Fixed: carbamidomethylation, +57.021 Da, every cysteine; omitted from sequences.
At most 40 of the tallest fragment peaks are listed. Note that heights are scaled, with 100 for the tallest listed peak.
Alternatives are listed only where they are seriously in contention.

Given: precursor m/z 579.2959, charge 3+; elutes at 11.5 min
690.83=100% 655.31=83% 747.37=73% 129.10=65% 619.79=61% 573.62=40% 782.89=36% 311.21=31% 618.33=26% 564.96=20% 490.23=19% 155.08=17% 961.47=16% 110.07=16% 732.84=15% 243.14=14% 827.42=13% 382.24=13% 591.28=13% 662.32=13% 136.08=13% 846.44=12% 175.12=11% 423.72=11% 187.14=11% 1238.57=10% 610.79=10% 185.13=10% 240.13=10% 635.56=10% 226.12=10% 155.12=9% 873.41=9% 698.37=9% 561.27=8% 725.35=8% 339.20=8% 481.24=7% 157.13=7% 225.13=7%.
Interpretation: [Carbamyl]-KALAAGGYDVEKNNSR (very high, 99%)
Modified residues: carbamylation on the N-terminus
Chemical formula: C72H118N24O26
Precursor mass error: +0.6 ppm
Share of listed intensity explained: 69%
Source protein: Histone H1.5 (H1-5, P16401)
Position in protein: 67-82
Species: Homo sapiens
Residues the ladder does not order: G7-Y8, N13-S15
Interpreted peaks: y1 +R (175.12); y4 +NNS (490.23); y5 +K (618.33); y6 +E (747.37); y7 +V (846.44); y7(2+) (423.72); y8 +D (961.47); y8(2+) (481.24); y10(2+) +GY (591.28); y11 +G (1238.57); y11(2+) (619.79); y12(2+) +A (655.31); y13(2+) +A (690.83); y15(2+) +AL (782.89); b2 +[Carbamyl]-KA (243.14); y11-18(2+) (610.79); b2-18 (225.13); b2-17 (226.12); b3-17 (339.20); b9-17 (873.41); prec-17(3+) (573.62); internal AL-28 (157.13); internal AL (185.13); imm(Y) (136.08)

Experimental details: The sample originates from Homo sapiens. Protease for the digest: trypsin. The data were collected using HCD fragmentation.